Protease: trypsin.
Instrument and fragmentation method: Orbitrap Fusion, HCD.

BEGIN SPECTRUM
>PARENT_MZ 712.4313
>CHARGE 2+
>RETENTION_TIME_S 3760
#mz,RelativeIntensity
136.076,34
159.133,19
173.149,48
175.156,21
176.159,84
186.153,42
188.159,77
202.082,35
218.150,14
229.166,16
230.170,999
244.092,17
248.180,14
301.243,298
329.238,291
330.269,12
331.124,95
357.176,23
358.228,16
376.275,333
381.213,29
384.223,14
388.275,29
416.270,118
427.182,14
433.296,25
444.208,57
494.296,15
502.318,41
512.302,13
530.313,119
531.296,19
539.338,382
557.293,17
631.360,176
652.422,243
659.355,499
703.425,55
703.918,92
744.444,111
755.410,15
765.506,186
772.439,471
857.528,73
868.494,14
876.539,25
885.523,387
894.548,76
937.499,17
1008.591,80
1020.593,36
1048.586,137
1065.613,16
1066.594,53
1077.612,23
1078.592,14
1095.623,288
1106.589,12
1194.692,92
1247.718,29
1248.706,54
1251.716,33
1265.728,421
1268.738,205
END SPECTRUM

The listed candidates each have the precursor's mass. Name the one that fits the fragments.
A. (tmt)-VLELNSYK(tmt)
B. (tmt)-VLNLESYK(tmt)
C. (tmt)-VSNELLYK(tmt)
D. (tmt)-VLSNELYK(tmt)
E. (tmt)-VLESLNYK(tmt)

Which one? C, (tmt)-VSNELLYK(tmt).

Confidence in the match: confident
Ions assigned:
m/z 376.275: y1
m/z 539.338: y2
m/z 652.422: y3
m/z 765.506: y4
m/z 894.548: y5
m/z 1008.591: y6
m/z 1095.623: y7
m/z 329.238: b1
m/z 416.270: b2
m/z 530.313: b3
m/z 659.355: b4
m/z 772.439: b5
m/z 885.523: b6
m/z 1048.586: b7
m/z 876.539: y5-H2O
m/z 1077.612: y7-H2O
m/z 1078.592: y7-NH3
m/z 512.302: b3-H2O
m/z 755.410: b5-NH3
m/z 868.494: b6-NH3
m/z 301.243: a1
m/z 388.275: a2
m/z 502.318: a3
m/z 631.360: a4
m/z 744.444: a5
m/z 857.528: a6
m/z 1020.593: a7
m/z 703.425: p-H2O++
m/z 703.918: p-NH3++
m/z 202.082: internal SN
m/z 244.092: internal NE
m/z 331.124: internal SNE
m/z 357.176: internal NEL
m/z 444.208: internal SNEL
m/z 136.076: imm(Y)
m/z 230.170: whole tag